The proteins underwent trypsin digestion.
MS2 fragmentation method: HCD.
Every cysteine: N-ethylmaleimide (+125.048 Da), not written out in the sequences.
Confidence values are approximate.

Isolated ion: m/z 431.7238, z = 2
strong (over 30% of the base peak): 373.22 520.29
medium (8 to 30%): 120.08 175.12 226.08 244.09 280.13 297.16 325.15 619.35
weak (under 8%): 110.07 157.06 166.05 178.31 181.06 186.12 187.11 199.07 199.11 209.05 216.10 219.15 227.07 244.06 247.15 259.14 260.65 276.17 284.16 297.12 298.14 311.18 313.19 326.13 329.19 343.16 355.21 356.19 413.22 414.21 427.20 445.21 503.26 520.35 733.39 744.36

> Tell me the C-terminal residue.
It is arginine (R).

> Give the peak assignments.
120.08 [immonium F], 175.12 [y1], 199.11 [internal-PT], 216.10 [a2], 219.15 [internal-VF-CO], 226.08 [b2-H2O], 227.07 [b2-NH3], 244.09 [b2], 247.15 [internal-VF], 259.14 [y2-NH3], 260.65 [y4²⁺], 276.17 [y2], 325.15 [b3-H2O], 326.13 [b3-NH3], 343.16 [b3], 355.21 [y3-H2O], 356.19 [y3-NH3], 373.22 [y3], 503.26 [y4-NH3], 520.29 [y4], 619.35 [y5], 733.39 [y6]

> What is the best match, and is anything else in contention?
ENVFPTR (99%)